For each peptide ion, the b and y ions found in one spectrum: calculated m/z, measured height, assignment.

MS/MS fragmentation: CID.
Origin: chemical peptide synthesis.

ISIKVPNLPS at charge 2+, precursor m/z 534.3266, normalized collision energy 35
201.123: 5 <b2+>, 203.103: 53 <y2+>, 316.187: 5 <y3+>, 433.279: 5 <b8++>, 434.269: 8 <y8++>,
442.302: 10 <b4+>, 477.785: 3 <y9++>, 481.805: 16 <b9++>, 527.282: 21 <y5+>, 541.371: 12 <b5+>,
626.351: 10 <y6+>, 638.424: 5 <b6+>, 752.466: 6 <b7+>, 754.446: 8 <y7+>, 865.551: 100 <b8+>,
867.530: 16 <y8+>, 954.562: 4 <y9+>

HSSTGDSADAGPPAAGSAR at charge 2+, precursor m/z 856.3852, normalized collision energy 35
246.156: 3 <y2+>, 312.130: 2 <b3+>, 333.188: 3 <y3+>, 390.210: 10 <y4+>, 392.209: 1 <y9++>,
413.178: 3 <b4+>, 461.247: 15 <y5+>, 465.183: 3 <b10++>, 470.199: 4 <b5+>, 485.241: 1 <y11++>,
520.760: 2 <y12++>, 532.284: 2 <y6+>, 585.226: 54 <b6+>, 626.265: 2 <b14++>, 629.337: 13 <y7+>,
672.258: 7 <b7+>, 690.295: 1 <b16++>, 700.824: 3 <y16++>, 726.389: 89 <y8+>, 733.811: 1 <b17++>,
743.295: 14 <b8+>, 744.340: 7 <y17++>, 769.329: 3 <b18++>, 783.411: 91 <y9+>, 787.856: 9 <y18++>,
854.448: 1 <y10+>, 929.360: 37 <b10+>, 969.475: 48 <y11+>, 986.381: 40 <b11+>, 1040.512: 21 <y12+>,
1083.434: 6 <b12+>, 1127.544: 100 <y13+>, 1180.487: 2 <b13+>, 1242.571: 11 <y14+>, 1251.524: 10 <b14+>,
1299.592: 19 <y15+>, 1322.561: 15 <b15+>, 1379.582: 3 <b16+>, 1400.640: 23 <y16+>, 1466.614: 2 <b17+>,
1487.672: 51 <y17+>, 1537.651: 5 <b18+>, 1574.704: 13 <y18+>

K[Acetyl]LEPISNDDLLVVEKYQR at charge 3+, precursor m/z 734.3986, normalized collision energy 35
284.197: 10 <b2+>, 413.239: 15 <b3+>, 466.241: 1 <y3+>, 574.345: 1 <y9++>, 594.336: 1 <y4+>,
623.376: 1 <b5+>, 689.372: 1 <y11++>, 690.374: 1 <b12++>, 723.378: 2 <y5+>, 746.394: 1 <y12++>,
789.910: 8 <y13++>, 822.447: 2 <y6+>, 846.452: 3 <y14++>, 894.978: 100 <y15++>, 921.515: 1 <y7+>,
959.499: 52 <y16++>, 1016.042: 4 <y17++>

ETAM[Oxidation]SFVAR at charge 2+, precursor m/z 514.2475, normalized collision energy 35
175.119: 22 <y1+>, 231.098: 2 <b2+>, 246.156: 89 <y2+>, 345.224: 73 <y3+>, 363.684: 16 <y6++>,
399.202: 28 <y7++>, 449.170: 5 <b4+>, 449.726: 2 <y8++>, 492.293: 39 <y4+>, 536.202: 1 <b5+>,
579.325: 100 <y5+>, 683.271: 2 <b6+>, 726.360: 11 <y6+>, 782.339: 3 <b7+>, 797.397: 12 <y7+>,
853.376: 2 <b8+>